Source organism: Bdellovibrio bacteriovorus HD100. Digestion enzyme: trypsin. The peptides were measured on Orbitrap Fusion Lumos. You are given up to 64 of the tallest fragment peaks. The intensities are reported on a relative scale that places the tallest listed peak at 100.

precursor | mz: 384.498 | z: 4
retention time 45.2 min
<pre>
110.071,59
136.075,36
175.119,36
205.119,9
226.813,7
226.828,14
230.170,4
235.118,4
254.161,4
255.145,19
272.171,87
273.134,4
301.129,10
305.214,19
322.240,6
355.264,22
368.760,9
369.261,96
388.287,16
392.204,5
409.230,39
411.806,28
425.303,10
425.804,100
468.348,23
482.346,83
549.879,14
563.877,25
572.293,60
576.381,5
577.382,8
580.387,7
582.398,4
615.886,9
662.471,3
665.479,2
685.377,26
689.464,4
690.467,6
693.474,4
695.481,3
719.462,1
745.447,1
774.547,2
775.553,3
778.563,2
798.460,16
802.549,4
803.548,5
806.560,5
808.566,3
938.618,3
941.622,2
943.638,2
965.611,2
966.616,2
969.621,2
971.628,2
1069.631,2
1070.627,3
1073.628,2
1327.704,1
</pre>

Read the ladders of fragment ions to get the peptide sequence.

The neutral mass of the precursor (m/z 384.498, 4+) is 1533.963 Da.

The y-ion series, read from the C-terminus, with a start of 19.018 (water plus a proton):
y1 175.119: +156.101 = R
y2 272.171: +97.052 = P
y3 409.230: +137.059 = H
y4 572.293: +163.063 = Y
y5 685.377: +113.084 = L/I
y6 798.460: +113.083 = L/I
Spacing between the final y ion and MH+: 736.51 = K(+304.21) with the terminal +304.21

[TMTpro]-K[TMTpro]LLYHPR matches; calculated mass 1533.964 Da. The ladders do not distinguish L from I.

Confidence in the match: confident, 99%
Peaks accounted for: [(110.071, "imm H"), (136.075, "imm Y"), (175.119, "y1"), (205.119, "y3^2"), (235.118, "internal HP"), (254.161, "y2-H2O"), (255.145, "y2-NH3"), (272.171, "y2"), (273.134, "internal YH-CO"), (301.129, "internal YH"), (305.214, "cleaved tag"), (369.261, "b1^2"), (392.204, "y3-NH3"), (409.230, "y3"), (425.804, "b2^2"), (482.346, "b3^2"), (563.877, "b4^2"), (572.293, "y4"), (685.377, "y5"), (798.460, "y6")]